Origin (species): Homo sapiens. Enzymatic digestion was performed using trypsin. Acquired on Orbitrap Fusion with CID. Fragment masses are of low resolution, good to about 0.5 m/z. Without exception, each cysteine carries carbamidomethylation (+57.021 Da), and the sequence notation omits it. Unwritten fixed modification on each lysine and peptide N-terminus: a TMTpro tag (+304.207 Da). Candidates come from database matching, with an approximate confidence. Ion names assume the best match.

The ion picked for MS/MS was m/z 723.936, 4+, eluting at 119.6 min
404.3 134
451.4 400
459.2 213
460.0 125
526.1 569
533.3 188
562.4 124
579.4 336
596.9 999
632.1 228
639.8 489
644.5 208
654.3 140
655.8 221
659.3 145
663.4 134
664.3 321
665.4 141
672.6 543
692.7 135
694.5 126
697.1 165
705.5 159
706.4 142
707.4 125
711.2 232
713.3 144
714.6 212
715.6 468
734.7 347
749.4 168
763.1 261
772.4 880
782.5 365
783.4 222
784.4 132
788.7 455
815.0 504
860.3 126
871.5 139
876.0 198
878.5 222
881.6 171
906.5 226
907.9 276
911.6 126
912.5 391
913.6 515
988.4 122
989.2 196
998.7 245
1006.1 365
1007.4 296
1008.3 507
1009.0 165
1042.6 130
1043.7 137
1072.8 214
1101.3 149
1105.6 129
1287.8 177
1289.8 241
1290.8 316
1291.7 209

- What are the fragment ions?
  451.4 -> y1 | 526.1 -> b8 3+ | 562.4 -> a2 or y2-NH3 | 579.4 -> y2 | 596.9 -> b10 3+ | 639.8 -> b11 3+ | 672.6 -> b12 3+ | 715.6 -> b13 3+ | 734.7 -> b14 3+ | 749.4 -> y4 | 772.4 -> b15 3+ | 788.7 -> b8 2+ | 815.0 -> b16 3+ | 878.5 -> y5 | 1008.3 -> b12 2+ | 1072.8 -> b13 2+ | 1101.3 -> b14 2+ | 1105.6 -> y7

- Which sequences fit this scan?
  REVIDLLKPDQVEGIQK
Probability: 0.99

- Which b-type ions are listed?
  b8, b10, b11, b12, b13, b14, b15 and b16.

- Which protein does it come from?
  Kinectin (KTN1, Q86UP2), residues 249 to 265.